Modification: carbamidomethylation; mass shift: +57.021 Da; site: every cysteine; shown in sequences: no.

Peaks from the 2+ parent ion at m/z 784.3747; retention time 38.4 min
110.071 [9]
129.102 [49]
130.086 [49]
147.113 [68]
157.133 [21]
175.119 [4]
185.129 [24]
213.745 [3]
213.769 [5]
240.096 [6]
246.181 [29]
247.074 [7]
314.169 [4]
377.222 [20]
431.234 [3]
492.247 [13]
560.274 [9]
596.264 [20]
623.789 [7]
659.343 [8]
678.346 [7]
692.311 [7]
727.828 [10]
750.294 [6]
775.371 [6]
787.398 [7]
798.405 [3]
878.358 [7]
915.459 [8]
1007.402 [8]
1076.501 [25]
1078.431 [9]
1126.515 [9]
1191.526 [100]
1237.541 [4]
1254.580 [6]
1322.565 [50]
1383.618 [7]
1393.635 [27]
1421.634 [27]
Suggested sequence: LAEQAERYDDMVK
Assignment confidence: 0.99
Next best: n/a
Modifications: none; Formula: C66H106N18O24S; Backbone bonds with an ion: 9 of 12; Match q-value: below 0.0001; Order not fixed by the main ion series: A5-R7, Y8-D9
Peak assignments:
1191.526  b10
147.113  y1
1322.565  b11
130.086  y1-NH3
129.102  y1-H2O
246.181  y2
1421.634  b12
1393.635  a12
1076.501  b9
185.129  b2
157.133  a2
596.264  b10 2+
377.222  y3
492.247  y4
727.828  y12 2+
1126.515  y9
1383.618  y11
692.311  y11 2+
247.074  DM internal
1254.580  y10
775.371  p-H2O 2+
314.169  b3
1237.541  y10-NH3
798.405  b7

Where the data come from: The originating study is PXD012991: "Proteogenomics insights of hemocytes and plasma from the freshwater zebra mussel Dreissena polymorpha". In terms of species, the sample is from Dreissena polymorpha. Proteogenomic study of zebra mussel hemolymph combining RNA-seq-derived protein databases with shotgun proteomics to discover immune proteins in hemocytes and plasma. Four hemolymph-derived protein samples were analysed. enzyme=trypsin. Spectrometer: Q Exactive.